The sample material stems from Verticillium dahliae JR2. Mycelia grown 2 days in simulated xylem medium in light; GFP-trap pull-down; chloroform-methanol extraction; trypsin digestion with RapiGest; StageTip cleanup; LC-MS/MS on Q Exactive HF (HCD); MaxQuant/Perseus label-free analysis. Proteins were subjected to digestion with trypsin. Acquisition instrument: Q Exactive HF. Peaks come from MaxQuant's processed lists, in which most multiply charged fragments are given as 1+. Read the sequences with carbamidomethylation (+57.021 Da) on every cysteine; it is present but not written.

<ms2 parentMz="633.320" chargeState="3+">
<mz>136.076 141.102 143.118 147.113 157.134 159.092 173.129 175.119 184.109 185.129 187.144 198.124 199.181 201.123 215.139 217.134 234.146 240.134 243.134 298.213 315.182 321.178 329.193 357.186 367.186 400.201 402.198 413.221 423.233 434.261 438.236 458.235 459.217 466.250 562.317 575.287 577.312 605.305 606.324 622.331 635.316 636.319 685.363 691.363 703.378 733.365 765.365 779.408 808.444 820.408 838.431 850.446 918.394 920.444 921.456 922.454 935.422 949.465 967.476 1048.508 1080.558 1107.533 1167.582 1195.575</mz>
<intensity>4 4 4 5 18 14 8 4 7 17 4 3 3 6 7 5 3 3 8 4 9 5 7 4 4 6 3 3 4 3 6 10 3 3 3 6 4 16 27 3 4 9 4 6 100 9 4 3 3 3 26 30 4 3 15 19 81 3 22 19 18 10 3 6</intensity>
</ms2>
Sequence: RAETFQSDIFPPAFGSK
Confidence: 0.99
PTMs: none
Formula: C87H128N22O26
Intensity explained: 52%
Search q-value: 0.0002
Stretches of unproven order: R1-E3, S7-D8, P12-A13, F14-G15
Explained peaks:
- 147.113: y1
- 234.146: y2
- 438.236: y4
- 606.324: y6
- 703.378: y7
- 850.446: y8
- 357.186: b3
- 458.235: b4
- 605.305: b5
- 733.365: b6
- 367.186: b6^2
- 935.422: b8
- 1048.508: b9
- 1195.575: b10
- 685.363: y7-H2O
- 918.394: b8-NH3
- 329.193: a3
- 577.312: a5
- 1167.582: a10
- 413.221: internal-FPPA